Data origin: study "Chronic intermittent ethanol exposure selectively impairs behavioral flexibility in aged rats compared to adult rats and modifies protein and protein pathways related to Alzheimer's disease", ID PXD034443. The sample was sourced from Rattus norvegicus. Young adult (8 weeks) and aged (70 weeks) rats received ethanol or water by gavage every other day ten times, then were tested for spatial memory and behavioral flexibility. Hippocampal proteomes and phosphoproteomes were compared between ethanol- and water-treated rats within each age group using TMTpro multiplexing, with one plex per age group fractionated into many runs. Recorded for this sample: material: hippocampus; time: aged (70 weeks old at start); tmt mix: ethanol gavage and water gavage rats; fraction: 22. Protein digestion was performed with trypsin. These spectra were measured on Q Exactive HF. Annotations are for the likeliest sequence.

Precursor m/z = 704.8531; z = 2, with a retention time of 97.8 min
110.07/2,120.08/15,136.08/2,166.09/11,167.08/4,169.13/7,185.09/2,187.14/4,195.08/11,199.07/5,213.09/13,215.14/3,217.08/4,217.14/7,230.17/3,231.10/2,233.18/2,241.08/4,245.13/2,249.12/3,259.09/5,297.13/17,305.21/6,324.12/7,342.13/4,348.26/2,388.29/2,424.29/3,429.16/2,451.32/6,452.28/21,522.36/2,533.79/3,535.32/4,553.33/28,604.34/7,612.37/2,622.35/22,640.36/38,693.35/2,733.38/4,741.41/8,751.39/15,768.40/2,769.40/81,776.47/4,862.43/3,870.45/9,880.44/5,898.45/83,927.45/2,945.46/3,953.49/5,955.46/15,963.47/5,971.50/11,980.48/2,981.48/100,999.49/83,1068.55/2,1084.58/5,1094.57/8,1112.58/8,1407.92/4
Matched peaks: {"166.09": "y(1) +F", "297.13": "y(2) +M", "452.28": "b(1) +[TMTpro]-F", "553.33": "b(2) +T", "640.36": "b(3) +S", "769.40": "b(4) +E", "898.45": "b(5) +E", "999.49": "b(6) +T", "1112.58": "b(7) +L", "535.32": "b(2)-18", "622.35": "b(3)-18", "751.39": "b(4)-18", "880.44": "b(5)-18", "981.48": "b(6)-18", "1094.57": "b(7)-18", "424.29": "a(1)", "612.37": "a(3)", "741.41": "a(4)", "870.45": "a(5)", "971.50": "a(6)", "1084.58": "a(7)", "187.14": "int TL-28", "199.07": "int SE-18", "213.09": "int ET-18", "215.14": "int TL", "217.08": "int SE", "217.14": "int LM-28", "231.10": "int ET", "241.08": "int EE-18", "245.13": "int LM", "259.09": "int EE", "120.08": "immonium F", "305.21": "whole tag"}
Matches:
#1 [TMTpro]-FTSEETLMF: 99%
Modifications: a TMTpro tag on the N-terminus
Molecular formula: C58[13C]7H98N10[15N]2O20S
Calculated monoisotopic mass: 1407.6917 Da
Precursor mass error: -0.0 ppm
Bond coverage: 8 of 8
Precursor neutral mass: 1407.692 Da
Order taken from the database: none